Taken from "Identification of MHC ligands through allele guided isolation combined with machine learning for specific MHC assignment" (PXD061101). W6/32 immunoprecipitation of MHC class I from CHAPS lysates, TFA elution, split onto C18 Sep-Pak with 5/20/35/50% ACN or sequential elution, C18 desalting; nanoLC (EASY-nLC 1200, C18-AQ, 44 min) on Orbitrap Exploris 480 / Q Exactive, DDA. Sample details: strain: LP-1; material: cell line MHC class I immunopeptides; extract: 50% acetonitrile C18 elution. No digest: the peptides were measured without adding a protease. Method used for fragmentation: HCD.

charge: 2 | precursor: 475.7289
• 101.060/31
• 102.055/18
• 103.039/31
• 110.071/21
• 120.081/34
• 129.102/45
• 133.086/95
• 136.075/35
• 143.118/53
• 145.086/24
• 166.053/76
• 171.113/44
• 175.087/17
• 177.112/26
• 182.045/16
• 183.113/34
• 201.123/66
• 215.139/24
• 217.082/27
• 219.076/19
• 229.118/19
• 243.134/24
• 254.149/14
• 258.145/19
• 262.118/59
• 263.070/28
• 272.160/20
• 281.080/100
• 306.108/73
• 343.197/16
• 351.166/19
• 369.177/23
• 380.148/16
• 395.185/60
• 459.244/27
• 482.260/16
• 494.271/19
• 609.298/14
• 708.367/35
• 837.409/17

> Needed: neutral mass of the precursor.
Neutral mass: 949.443 Da; formula: (m/z − 1.00728) × 2.

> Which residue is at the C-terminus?
Methionine [M].

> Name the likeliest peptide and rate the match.
EVASIAVDM[Oxidation]
Est. probability: 0.99

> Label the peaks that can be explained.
{"y2": 281.080, "y1": 166.053, "a2": 201.123, "y2-H2O": 263.070, "y2-CH4SO": 217.082, "b4-H2O": 369.177, "a3": 272.160, "int(VAS)": 258.145, "b2": 229.118, "a1": 102.055, "b5-H2O": 482.260, "int(ASIA)": 343.197, "y3": 380.148}

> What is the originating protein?
Importin-8 (IPO8, O15397), residues 573 to 581.